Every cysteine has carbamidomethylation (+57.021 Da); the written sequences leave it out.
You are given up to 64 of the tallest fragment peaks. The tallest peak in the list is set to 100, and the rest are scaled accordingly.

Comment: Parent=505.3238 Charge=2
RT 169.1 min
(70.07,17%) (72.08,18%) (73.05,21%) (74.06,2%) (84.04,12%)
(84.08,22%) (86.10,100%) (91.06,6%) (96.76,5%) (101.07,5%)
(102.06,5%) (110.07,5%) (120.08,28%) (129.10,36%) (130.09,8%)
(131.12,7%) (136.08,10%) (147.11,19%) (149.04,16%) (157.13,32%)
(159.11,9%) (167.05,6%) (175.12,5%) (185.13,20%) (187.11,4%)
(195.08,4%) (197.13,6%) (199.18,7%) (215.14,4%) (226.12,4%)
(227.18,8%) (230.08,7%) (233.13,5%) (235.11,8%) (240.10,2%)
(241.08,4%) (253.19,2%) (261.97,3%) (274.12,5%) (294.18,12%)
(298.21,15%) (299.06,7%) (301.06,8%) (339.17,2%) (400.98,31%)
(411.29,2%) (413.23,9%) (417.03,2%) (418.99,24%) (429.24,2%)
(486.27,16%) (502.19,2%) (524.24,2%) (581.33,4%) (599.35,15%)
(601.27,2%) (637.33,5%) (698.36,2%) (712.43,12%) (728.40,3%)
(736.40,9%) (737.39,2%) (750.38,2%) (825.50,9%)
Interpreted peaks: 147.11 [y1+ +K], 429.24 [y4+ +GPQ], 486.27 [y5+ +G], 599.35 [y6+ +I], 712.43 [y7+ +L], 185.13 [b2+ +AI], 298.21 [b3+ +I], 411.29 [b4+ +L], 129.10 [y1-H2O+], 130.09 [y1-NH3+], 157.13 [a2+], 70.07 [imm(P)], 84.04 [imm(Q-NH3)], 84.08 [imm(K-NH3)], 86.10 [imm(L/I)], 101.07 [imm(Q)]
Rank 1: AIILIGGPQK
Assignment confidence: very high
Mods: none | Molecular formula: C47H84N12O12 | Theoretical neutral mass: 1008.6332 Da | Precursor mass error: -0.1 ppm | Matched intensity: 49% | Bond coverage: 6 of 9 | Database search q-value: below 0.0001 | Protein match: Uncharacterized protein (TRIADDRAFT_22620, B3RS02) | Measured neutral mass: 1008.633 Da

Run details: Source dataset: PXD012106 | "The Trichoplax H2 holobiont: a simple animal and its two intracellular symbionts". The sample derives from Trichoplax sp. H2. Proteolytic enzyme: trypsin. Instrument: Q Exactive; fragmentation: HCD.